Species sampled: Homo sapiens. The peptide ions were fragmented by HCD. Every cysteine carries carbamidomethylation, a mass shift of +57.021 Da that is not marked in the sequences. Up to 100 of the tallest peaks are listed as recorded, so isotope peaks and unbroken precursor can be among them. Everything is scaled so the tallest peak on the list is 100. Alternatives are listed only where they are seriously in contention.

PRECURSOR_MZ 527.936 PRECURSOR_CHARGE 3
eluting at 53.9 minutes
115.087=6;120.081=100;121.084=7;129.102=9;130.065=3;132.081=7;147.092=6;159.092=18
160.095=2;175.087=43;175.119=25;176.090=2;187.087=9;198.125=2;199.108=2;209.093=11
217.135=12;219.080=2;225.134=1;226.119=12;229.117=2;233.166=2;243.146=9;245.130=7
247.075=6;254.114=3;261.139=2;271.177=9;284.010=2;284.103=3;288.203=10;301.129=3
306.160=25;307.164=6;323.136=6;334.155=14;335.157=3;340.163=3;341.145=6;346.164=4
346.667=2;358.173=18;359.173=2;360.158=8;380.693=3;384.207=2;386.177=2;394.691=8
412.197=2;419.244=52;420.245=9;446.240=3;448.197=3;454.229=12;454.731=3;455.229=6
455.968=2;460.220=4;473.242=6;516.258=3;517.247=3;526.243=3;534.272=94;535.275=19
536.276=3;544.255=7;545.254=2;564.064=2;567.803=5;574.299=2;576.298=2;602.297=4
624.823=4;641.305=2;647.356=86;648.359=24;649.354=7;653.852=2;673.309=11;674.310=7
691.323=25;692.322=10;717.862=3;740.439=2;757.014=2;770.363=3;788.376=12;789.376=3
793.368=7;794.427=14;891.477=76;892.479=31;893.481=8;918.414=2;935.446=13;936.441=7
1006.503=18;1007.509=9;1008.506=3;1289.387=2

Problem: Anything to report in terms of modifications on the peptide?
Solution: No.

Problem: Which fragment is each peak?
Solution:
ion	m/z
y(1)	175.119
y(2)	288.203
y(3)	419.244
y(4)	534.272
y(5)	647.356
y(6)	794.427
y(7)	891.477
y(7)^2+	446.240
y(8)	1006.503
y(9)^2+	567.803
y(10)^2+	624.823
y(11)^2+	717.862
b(2)	334.155
b(3)	448.197
b(4)	576.298
b(5)	691.323
b(5)^2+	346.164
b(6)	788.376
b(6)^2+	394.691
b(7)	935.446
y(2)-NH3	271.177
y(4)-H2O	516.258
y(4)-NH3	517.247
b(5)-H2O	673.309
b(6)-H2O	770.363
b(6)-NH3^2+	386.177
b(7)-NH3	918.414
a(2)	306.160
int. PF-CO	217.135
int. DM-CO	219.080
int. LD	229.117
int. NK	243.146
int. PF	245.130
int. DM	247.075
int. WN	301.129
int. NKD	358.173
int. DPF	360.158
int. NKDP	455.229
int. DPFL	473.242
int. WNKD	544.255
imm F	120.081
imm W	159.092
imm F isotope	121.084
imm W isotope	160.095
a(2) isotope	307.164
b(2) isotope	335.157
b(5)^2+ isotope	346.667
int. NKD isotope	359.173
y(3) isotope	420.245
y(4) isotope	535.275
y(4) 2nd isotope	536.276
int. WNKD isotope	545.254
y(5) isotope	648.359
b(5)-H2O isotope	674.310
b(5) isotope	692.322
b(6) isotope	789.376
y(7) isotope	892.479
y(7) 2nd isotope	893.481
b(7) isotope	936.441
y(8) isotope	1007.509
y(8) 2nd isotope	1008.506

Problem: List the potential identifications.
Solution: FWNKDPFLDMIR, probability 0.99